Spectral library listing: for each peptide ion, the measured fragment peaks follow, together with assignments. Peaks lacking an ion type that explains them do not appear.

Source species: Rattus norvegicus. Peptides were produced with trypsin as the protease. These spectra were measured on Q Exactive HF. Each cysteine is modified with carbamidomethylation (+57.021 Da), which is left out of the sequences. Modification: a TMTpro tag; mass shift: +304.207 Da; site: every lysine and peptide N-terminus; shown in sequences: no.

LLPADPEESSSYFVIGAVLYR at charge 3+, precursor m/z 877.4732
120.081 0.039 immonium F | 136.076 0.111 immonium Y | 175.119 0.067 y1 | 199.108 0.047 internal-PE-CO | 227.103 0.133 internal-PE | 228.134 0.017 internal-GAV
284.124 0.069 internal-PAD | 305.215 0.017 cleaved tag | 311.139 0.017 internal-YF | 321.156 0.023 y2-NH3 | 338.135 0.017 internal-SSY | 338.182 0.049 y2
341.218 0.020 internal-VIGA | 342.129 0.022 internal-DPE | 356.145 0.182 internal-PEE | 390.304 0.018 a1 | 418.299 0.147 b1 | 425.167 0.052 internal-SSSY
434.239 0.015 y3-NH3 | 443.178 0.055 internal-PEES | 451.266 0.052 y3 | 471.172 0.020 internal-DPEE | 503.388 0.013 a2 | 510.220 0.021 internal-PADPE
531.383 0.417 b2 | 550.335 0.053 y4 | 621.372 0.075 y5 | 639.263 0.031 internal-PADPEE | 671.478 0.012 a4 | 678.394 0.344 y6
699.473 0.147 b4 | 791.477 0.321 y7 | 814.500 1.000 b5 | 890.546 0.245 y8 | 911.553 0.082 b6 | 1037.615 0.329 y9
1040.595 0.147 b7 | 1169.638 0.140 b8 | 1200.678 0.190 y10 | 1238.660 0.028 b9-H2O | 1256.671 0.076 b9 | 1287.711 0.154 y11
1325.690 0.023 b10-H2O | 1374.742 0.108 y12 | 1412.724 0.074 b11-H2O | 1430.734 0.012 b11 | 1461.776 0.118 y13 | 1575.782 0.014 b12-H2O
1590.818 0.047 y14
Confidence: very strong, 99%

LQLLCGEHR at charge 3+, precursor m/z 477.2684
110.071 0.679 immonium H | 158.092 0.078 y1-NH3 | 175.119 0.401 y1 | 295.152 0.055 y2-NH3 | 305.215 0.377 cleaved tag | 312.178 0.194 y2
390.304 0.132 a1 | 418.299 0.670 b1 | 498.242 0.241 y4 | 518.363 0.064 a2 | 546.358 1.000 b2 | 658.273 0.091 y5
659.442 0.142 b3
Confidence: very strong, 99%

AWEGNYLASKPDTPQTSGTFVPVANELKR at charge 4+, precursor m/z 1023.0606
136.076 0.061 immonium Y | 175.119 0.057 y1 | 305.214 0.075 cleaved tag | 376.251 0.134 b1 | 562.331 0.058 b2 | 691.375 0.112 b3
720.505 0.040 y3 | 748.395 0.040 b4 | 862.438 0.139 b5 | 963.591 0.050 y5 | 1025.501 0.205 b6 | 1034.629 0.078 y6
1138.586 0.160 b7 | 1172.132 0.038 y19-H2O^2+ | 1209.623 0.143 b8 | 1213.728 0.065 y8-NH3 | 1230.750 1.000 y8 | 1296.658 0.067 b9
1329.819 0.137 y9 | 1476.884 0.094 y10 | 1577.937 0.051 y11 | 1634.957 0.100 y12 | 1700.963 0.162 a10 | 1710.946 0.206 b10-H2O
1721.989 0.099 y13 | 1728.957 0.931 b10 | 1823.035 0.121 y14 | 1941.037 0.416 b12 | 1951.093 0.036 y15 | 2014.096 0.048 a13
2030.130 0.048 y16-H2O | 2042.088 0.266 b13 | 2048.146 0.398 y16 | 2131.184 0.039 y17-H2O | 2149.195 0.305 y17 | 2267.198 0.068 b15
2361.274 0.553 y19 | 2595.336 0.042 b19-H2O | 2613.349 0.045 b19 | 3915.085 0.164 b28
Confidence: very strong, 99%

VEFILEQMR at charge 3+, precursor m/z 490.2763
112.087 0.016 immonium R-NH3 | 120.081 0.622 immonium F | 158.092 0.073 y1-NH3 | 175.119 0.174 y1 | 199.180 0.028 internal-IL-CO | 215.139 0.057 internal-LE-CO
227.176 0.011 internal-IL | 240.098 0.042 internal-EQ-H2O | 243.134 0.043 internal-LE | 258.108 0.031 internal-EQ | 289.133 0.073 y2-NH3 | 305.214 0.065 cleaved tag
306.159 0.072 y2 | 371.192 0.054 internal-LEQ | 376.288 0.092 a1 | 404.283 0.305 b1 | 416.208 0.021 y3-H2O | 417.191 0.059 y3-NH3
434.218 0.249 y3 | 505.330 0.084 a2 | 533.325 0.898 b2 | 545.250 0.063 y4-H2O | 546.230 0.024 y4-NH3 | 563.260 0.562 y4
652.399 0.250 a3 | 658.333 0.014 y5-H2O | 659.318 0.035 y5-NH3 | 662.383 0.022 b3-H2O | 676.345 1.000 y5 | 680.394 0.968 b3
765.483 0.052 a4 | 789.428 0.164 y6 | 793.478 0.206 b4 | 936.496 0.042 y7
Confidence: very strong, 99%